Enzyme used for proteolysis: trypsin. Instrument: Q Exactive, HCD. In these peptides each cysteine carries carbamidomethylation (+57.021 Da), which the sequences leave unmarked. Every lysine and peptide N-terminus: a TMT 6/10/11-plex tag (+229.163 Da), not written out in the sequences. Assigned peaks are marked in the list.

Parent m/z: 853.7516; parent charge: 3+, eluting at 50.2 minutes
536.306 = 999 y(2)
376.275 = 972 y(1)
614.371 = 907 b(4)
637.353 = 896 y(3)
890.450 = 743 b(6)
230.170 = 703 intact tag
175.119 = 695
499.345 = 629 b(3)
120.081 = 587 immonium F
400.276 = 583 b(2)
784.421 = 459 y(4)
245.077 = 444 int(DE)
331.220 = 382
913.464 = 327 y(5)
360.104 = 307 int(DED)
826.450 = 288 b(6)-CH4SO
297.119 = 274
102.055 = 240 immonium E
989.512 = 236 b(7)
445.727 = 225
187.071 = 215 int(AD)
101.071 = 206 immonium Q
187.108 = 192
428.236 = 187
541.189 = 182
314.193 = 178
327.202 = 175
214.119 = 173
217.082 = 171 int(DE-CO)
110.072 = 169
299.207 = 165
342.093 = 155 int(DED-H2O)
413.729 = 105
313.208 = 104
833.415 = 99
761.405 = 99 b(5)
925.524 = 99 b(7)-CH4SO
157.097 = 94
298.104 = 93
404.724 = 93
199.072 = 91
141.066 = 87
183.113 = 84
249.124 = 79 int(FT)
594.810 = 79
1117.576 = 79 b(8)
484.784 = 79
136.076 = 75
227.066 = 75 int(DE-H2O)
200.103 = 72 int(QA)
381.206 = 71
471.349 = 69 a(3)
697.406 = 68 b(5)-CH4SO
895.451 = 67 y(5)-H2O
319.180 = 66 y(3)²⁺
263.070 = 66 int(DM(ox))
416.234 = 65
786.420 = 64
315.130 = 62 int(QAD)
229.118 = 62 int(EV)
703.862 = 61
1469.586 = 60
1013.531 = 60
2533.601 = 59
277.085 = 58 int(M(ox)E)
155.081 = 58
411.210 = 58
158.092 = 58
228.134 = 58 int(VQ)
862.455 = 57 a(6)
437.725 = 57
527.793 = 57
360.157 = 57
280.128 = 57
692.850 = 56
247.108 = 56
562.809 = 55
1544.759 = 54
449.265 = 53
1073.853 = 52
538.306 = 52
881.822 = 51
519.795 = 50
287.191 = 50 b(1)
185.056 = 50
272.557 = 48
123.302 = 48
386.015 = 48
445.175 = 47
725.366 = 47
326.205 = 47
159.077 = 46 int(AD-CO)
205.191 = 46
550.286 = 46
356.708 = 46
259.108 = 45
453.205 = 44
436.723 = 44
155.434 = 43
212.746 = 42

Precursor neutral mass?
2558.233 Da, where the mass equals 3 times (m/z − 1.00728).

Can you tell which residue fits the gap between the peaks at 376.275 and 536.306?
They sit 160.031 apart, and that matches cysteine (C) with carbamidomethylation (residue mass 160.031).

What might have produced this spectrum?
1. GLVDM(ox)EVQADEDVEFTCK: 0.99

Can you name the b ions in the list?
b1, b2, b3, b4, b5, b6, b7 and b8.